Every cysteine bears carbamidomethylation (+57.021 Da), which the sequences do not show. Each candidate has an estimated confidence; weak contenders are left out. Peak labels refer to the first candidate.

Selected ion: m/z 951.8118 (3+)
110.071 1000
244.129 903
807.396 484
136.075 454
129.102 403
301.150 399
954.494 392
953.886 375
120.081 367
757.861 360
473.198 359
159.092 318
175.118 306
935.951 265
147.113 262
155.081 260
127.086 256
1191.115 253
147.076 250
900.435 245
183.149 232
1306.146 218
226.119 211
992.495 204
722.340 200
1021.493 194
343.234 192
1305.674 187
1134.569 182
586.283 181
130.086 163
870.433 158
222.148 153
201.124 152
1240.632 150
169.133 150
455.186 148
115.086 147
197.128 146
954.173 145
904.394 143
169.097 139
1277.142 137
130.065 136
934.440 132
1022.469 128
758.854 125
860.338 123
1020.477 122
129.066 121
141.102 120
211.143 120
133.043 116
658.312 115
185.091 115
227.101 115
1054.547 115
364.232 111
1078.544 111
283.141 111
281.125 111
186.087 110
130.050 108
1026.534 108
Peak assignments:
147.08  y1
244.13  y2
301.15  y3
473.20  y5
586.28  y6
870.43  y9
1054.55  y11
1240.63  y12
364.23  b3
658.31  b11²⁺
722.34  b12²⁺
757.86  b13²⁺
807.40  b14²⁺
900.44  b15²⁺
935.95  b16²⁺
992.50  b17²⁺
1134.57  b20²⁺
1191.12  b21²⁺
1277.14  b23²⁺
129.07  y1-H2O
130.05  y1-NH3
226.12  y2-H2O
227.10  y2-NH3
283.14  y3-H2O
455.19  y5-H2O
127.09  int GP-CO
155.08  int GP
185.09  int SP
110.07  Imm-H
133.04  Imm-C(cam)
159.09  Imm-W
Top candidate: LLHSPHQNVCEQAVWALGNIIGDGPQ, 90%
Mods: only the fixed ones
Chemical formula: C125H193N37O38S
Calculated monoisotopic mass: 2852.4028 Da
Precursor mass error: +3.8 ppm
Intensity explained: 56%
Cleavages seen: 13 of 25
Protein: Importin subunit alpha-3 (KPNA4, O00629)
Organism: Homo sapiens
Observed mass: 2852.414 Da
Peptide ends: one end was not made by the enzyme
Order taken from the database: L1-H3, S4-E11, G18-I20, G22-D23

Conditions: Taxon: Homo sapiens. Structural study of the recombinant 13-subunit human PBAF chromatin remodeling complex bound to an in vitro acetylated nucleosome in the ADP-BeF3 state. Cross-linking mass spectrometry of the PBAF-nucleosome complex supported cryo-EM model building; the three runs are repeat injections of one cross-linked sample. The sample: strain: Expi293F; material: purified recombinant PBAF complex bound to acetylated nucleosome; treatment: DSS cross-linking with ADP-BeF3. The sample was digested using trypsin. Fragmentation: HCD; instrument: Q Exactive.